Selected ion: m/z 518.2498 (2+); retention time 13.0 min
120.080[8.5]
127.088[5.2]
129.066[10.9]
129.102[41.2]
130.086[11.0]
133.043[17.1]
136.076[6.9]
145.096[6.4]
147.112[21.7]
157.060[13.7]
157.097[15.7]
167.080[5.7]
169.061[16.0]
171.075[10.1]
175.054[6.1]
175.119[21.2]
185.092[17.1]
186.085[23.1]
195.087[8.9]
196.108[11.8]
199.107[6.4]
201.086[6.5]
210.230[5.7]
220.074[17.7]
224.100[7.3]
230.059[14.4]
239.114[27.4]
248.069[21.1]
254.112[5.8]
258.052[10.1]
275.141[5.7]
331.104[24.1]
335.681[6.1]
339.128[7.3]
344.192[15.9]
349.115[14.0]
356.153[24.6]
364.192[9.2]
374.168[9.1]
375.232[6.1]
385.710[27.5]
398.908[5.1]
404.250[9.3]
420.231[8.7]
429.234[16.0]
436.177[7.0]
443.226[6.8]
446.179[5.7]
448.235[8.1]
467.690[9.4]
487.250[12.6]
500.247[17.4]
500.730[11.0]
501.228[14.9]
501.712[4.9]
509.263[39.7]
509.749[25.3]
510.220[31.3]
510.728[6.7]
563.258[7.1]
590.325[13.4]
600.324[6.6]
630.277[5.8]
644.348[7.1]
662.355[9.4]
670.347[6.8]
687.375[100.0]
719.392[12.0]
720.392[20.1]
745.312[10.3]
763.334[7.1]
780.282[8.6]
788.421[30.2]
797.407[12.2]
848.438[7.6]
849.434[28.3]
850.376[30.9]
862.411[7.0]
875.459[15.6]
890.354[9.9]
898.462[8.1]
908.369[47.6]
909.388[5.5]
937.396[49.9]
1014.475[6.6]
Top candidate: C[Carbamidomethyl]STPTNSIR
ID confidence: confident
Modified residues: carbamidomethylation on C1 | Chemical formula: C40H70N14O16S | Calculated monoisotopic mass: 1034.4815 Da | Error: +3.4 ppm | Intensity explained: 28% | Cleavages seen: 6 of 8 | Species: Caenorhabditis elegans
Annotated peaks: 175.119 y1, 375.232 y3, 590.325 y5, 687.375 y6, 344.192 y6 2+, 788.421 y7, 875.459 y8, 248.069 b2, 349.115 b3, 670.347 y6-NH3, 335.681 y6-NH3 2+, 385.710 y7-H2O 2+, 230.059 b2-H2O, 331.104 b3-H2O, 133.043 a1, 220.074 a2

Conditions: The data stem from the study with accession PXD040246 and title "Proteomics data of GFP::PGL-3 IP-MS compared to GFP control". The sample originates from Caenorhabditis elegans. The sample: material: embryos; treatment: heat stress (26 °C); extract: GFP-Trap immunoprecipitation. The protease here was trypsin. The peptide ions were fragmented by HCD; the mass spectrometer was Orbitrap Exploris 480.